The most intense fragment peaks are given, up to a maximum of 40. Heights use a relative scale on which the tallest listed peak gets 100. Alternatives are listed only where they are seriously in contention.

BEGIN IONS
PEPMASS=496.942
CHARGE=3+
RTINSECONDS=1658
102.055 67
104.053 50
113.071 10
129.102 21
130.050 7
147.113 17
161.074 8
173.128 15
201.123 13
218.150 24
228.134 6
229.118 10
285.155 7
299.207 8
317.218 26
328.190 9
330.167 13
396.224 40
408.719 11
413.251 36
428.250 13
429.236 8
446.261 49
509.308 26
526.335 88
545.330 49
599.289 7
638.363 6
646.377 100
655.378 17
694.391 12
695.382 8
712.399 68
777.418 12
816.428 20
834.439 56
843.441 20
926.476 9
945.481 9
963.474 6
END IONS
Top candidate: KGINLEGMTVEVAK
Est. probability: 0.99
Elemental formula: C64H113N17O21S | Matched intensity: 93% | Backbone bonds with an ion: 11 of 13 | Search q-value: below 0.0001 | Protein's organism: Akkermansia muciniphila | Order not shown by the fragments: K1-I3
Assigned peaks:
* 147.113 = y_1 +K
* 218.150 = y_2 +A
* 317.218 = y_3 +V
* 446.261 = y_4 +E
* 545.330 = y_5 +V
* 646.377 = y_6 +T
* 777.418 = y_7 +M
* 834.439 = y_8 +G
* 963.474 = y_9 +E
* 299.207 = b_3 +KGI
* 413.251 = b_4 +N
* 526.335 = b_5 +L
* 655.378 = b_6 +E
* 328.190 = b_6²⁺
* 712.399 = b_7 +G
* 843.441 = b_8 +M
* 129.102 = y_1-H2O
* 201.123 = y_2-NH3
* 428.250 = y_4-H2O
* 429.236 = y_4-NH3
* 816.428 = y_8-H2O
* 408.719 = y_8-H2O²⁺
* 396.224 = b_4-NH3
* 509.308 = b_5-NH3
* 694.391 = b_7-H2O
* 926.476 = b_9-H2O
* 228.134 = int IN
* 229.118 = int VE
* 285.155 = int GIN
* 330.167 = int TVE
* 102.055 = imm. E
* 104.053 = imm. M

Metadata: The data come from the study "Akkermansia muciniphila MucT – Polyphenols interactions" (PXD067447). Species sampled: Akkermansia muciniphila ATCC BAA-835. Recorded for this sample: strain: MucT (ATCC BAA-835); material: cells; medium: basal medium; treatment: vehicle control; time: 12 h. The proteins had been digested by trypsin. MS2 spectra: HCD, acquired on Orbitrap Exploris 480.